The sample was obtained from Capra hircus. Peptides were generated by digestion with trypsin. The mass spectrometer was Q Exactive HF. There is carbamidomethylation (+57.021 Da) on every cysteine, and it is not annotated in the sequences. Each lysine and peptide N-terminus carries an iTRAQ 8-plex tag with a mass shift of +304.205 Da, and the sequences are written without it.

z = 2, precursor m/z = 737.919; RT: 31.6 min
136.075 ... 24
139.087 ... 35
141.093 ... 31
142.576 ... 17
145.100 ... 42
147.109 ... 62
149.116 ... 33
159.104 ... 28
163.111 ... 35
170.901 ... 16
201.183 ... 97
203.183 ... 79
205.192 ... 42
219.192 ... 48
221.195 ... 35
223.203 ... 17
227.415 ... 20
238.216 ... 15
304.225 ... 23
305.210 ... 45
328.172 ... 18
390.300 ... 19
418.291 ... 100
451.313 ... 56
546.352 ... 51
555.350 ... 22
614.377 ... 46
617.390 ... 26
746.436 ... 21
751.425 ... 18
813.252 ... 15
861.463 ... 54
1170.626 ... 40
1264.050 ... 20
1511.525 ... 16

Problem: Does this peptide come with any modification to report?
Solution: No modification to report.

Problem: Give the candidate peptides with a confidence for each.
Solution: {"LQAEDYK": 0.98}

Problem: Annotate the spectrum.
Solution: y1 (451.313), y2 (614.377), b1 (418.291), b2 (546.352), b3 (617.390), b4 (746.436), b5 (861.463), a1 (390.300), Y immonium (136.075), tag ion (305.210)

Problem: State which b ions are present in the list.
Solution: b1, b2, b3, b4 and b5.

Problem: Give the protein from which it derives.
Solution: Sphingomyelin phosphodiesterase 4 (SMPD4, A0A452ES99), residues 137 to 143.

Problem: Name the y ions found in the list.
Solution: y1 and y2.

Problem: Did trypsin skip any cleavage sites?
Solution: There are none.